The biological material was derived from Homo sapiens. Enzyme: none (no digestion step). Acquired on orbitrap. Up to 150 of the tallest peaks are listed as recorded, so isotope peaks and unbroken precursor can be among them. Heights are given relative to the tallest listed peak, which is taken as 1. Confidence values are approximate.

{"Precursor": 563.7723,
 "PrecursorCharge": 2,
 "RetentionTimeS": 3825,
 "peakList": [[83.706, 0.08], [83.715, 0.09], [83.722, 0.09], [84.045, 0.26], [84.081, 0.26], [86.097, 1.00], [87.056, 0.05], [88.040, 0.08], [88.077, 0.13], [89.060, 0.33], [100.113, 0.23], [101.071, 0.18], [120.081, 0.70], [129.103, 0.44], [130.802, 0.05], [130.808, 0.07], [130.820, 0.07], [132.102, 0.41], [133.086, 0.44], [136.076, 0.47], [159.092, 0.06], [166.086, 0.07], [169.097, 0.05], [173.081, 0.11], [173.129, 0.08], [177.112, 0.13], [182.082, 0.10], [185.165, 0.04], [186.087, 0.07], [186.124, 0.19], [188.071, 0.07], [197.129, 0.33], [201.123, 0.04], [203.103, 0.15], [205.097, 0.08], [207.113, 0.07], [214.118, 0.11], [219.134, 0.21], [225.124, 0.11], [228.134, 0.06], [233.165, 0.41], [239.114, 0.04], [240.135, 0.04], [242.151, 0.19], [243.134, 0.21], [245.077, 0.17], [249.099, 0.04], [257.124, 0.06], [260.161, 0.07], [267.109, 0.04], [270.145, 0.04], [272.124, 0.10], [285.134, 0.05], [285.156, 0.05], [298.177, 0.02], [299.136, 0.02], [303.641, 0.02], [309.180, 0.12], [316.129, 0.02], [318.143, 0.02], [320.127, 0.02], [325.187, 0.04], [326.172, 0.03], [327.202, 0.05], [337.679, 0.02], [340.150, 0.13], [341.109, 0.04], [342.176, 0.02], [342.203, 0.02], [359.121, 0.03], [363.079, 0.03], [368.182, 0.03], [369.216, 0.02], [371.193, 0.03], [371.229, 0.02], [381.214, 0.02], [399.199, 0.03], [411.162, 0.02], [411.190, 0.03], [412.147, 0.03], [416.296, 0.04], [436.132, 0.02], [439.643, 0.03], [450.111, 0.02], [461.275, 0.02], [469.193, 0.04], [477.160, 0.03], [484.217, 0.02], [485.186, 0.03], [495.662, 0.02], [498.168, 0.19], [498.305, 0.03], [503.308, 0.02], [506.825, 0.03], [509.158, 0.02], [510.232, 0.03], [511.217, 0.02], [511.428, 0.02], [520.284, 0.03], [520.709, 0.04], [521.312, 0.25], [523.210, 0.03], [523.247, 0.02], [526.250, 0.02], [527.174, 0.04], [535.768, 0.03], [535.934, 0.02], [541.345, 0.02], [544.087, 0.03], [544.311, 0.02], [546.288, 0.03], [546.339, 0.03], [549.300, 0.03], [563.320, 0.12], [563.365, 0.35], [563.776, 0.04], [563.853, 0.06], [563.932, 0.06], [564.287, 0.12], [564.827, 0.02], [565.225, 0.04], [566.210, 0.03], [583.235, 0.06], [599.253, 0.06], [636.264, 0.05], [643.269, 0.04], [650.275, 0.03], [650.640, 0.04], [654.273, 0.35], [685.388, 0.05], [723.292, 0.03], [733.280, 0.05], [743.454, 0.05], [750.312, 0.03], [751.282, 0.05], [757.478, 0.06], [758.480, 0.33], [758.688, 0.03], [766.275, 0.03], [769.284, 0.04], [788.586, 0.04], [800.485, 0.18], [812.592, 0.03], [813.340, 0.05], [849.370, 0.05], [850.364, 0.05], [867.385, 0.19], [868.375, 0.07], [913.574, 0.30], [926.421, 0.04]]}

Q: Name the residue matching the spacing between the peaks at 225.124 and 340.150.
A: The gap equals 115.026 and corresponds to aspartate (D), which has a residue mass of 115.027.

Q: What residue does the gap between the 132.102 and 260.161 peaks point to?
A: Delta = 128.059; match: glutamine (Q) (residue mass 128.059).

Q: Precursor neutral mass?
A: By the relation M = (m/z − 1.00728) × 2, M is 1125.530 Da.

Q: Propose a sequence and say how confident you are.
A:
* [Gln->pyro-Glu]-QLDENANVQL 99%

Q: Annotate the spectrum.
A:
a1: 84.045
imm(L/I): 86.097
imm(N): 87.056
imm(D): 88.040
imm(Q): 101.071
y1: 132.102
a2: 197.129
b2-H2O: 207.113
b2: 225.124
y2-H2O: 242.151
y2-NH3: 243.134
y2: 260.161
int ANV: 285.156
b3: 340.150
int DEN-H2O: 341.109
int NVQ: 342.176
y3-NH3: 342.203
int DEN: 359.121
int NANV: 399.199
b4: 469.193
y5: 544.311
prec 2+: 563.776
b5-NH3: 566.210
b5: 583.235
b6-H2O: 636.264
b6: 654.273
b7-H2O: 750.312
b7-NH3: 751.282
b8-H2O: 849.370
b8-NH3: 850.364
b8: 867.385

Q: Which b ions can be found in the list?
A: b2, b3, b4, b5, b6 and b8.

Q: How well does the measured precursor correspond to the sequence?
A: Error in ppm: -0.2 (calculated m/z 563.7724).

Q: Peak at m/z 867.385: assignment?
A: The ion at m/z 867.385 is b8, corresponding to the first 8 residues (QLDENANV), charge 1+.

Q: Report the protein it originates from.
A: Cytochrome P450 1A1 (CYP1A1, P04798), residues 293 to 302.